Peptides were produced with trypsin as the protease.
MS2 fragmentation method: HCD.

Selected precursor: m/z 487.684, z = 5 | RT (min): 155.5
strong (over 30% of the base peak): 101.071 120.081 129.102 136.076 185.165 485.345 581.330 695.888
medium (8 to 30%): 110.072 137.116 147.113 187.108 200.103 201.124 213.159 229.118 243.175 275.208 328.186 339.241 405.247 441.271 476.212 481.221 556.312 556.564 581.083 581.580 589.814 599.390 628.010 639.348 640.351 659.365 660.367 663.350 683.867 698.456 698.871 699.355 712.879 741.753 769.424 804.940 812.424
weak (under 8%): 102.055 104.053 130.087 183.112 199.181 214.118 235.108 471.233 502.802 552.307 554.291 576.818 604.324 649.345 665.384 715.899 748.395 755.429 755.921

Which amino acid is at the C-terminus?
It is lysine (K).

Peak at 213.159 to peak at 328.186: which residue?
That is a gap of 115.027, so it matches aspartate (D) (residue mass 115.027).

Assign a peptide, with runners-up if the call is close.
- IVDLIKGQHLSDAFAQVNPLKK (0.99)

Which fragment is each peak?
101.071 is immonium Q, 110.072 is immonium H, 120.081 is immonium F, 129.102 is y1-H2O, 130.087 is y1-NH3, 147.113 is y1, 183.112 is internal LS-H2O, 185.165 is a2, 200.103 is internal AQ, 201.124 is internal LS, 213.159 is b2, 214.118 is internal VN, 229.118 is internal DL, 243.175 is y4^2+, 275.208 is y2, 328.186 is b3, 339.241 is internal PLK, 405.247 is y7-NH3^2+, 441.271 is b4, 485.345 is y4, 502.802 is b9^2+, 599.390 is y5, 659.365 is y12^2+, 660.367 is b12^2+, 665.384 is y18^3+, 695.888 is b13^2+, 698.456 is y6, 715.899 is y13^2+, 769.424 is b14^2+, 804.940 is b15^2+

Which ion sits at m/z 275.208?
Ion y2 is the peak at m/z 275.208: the last 2 residues (KK), charge 1+.

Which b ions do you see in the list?
b2, b3, b4, b9, b12, b13, b14 and b15.